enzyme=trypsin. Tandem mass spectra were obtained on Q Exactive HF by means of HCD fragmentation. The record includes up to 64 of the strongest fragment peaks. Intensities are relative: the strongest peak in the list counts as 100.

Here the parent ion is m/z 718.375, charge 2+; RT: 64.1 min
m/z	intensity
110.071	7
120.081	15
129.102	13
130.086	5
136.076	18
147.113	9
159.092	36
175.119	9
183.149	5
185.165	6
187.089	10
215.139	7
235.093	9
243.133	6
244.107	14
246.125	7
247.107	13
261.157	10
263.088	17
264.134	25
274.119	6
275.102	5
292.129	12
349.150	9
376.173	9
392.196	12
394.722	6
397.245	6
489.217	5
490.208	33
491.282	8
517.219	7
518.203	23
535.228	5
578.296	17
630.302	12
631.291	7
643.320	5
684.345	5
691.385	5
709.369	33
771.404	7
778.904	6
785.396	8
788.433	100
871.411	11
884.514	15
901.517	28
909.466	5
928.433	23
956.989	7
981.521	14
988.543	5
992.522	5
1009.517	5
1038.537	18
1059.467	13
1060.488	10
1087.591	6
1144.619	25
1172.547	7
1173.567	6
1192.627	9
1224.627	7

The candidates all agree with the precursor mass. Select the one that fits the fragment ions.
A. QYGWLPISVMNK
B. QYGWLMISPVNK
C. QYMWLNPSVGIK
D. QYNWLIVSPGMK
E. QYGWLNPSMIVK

Candidate A, QYGWLPISVMNK. How many b and y ions does each candidate match? 13 for A, 10 for B, 3 for C, 3 for D and 9 for E.

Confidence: 99%
Marked peaks:
129.102 y1-H2O
130.086 y1-NH3
136.076 Imm-Y
147.113 y1
159.092 Imm-W
244.107 internal GW
261.157 y2
264.134 a2
274.119 b2-H2O
275.102 b2-NH3
292.129 b2
349.150 b3
392.196 y3
394.722 y7²⁺
397.245 internal PISV
517.219 b4-H2O
518.203 b4-NH3
535.228 b4
578.296 y5
630.302 b5-H2O
631.291 b5-NH3
691.385 y6
709.369 parent-H2O²⁺
771.404 y7-NH3
788.433 y7
901.517 y8
1087.591 y9
1144.619 y10
Probable co-eluting peptide: MMLMGPMTGFYR, charge 2, m/z 717.82; its peaks: y1 175.119, b2 263.088, b3 376.173, y5 643.320, y7 871.411, y8 928.433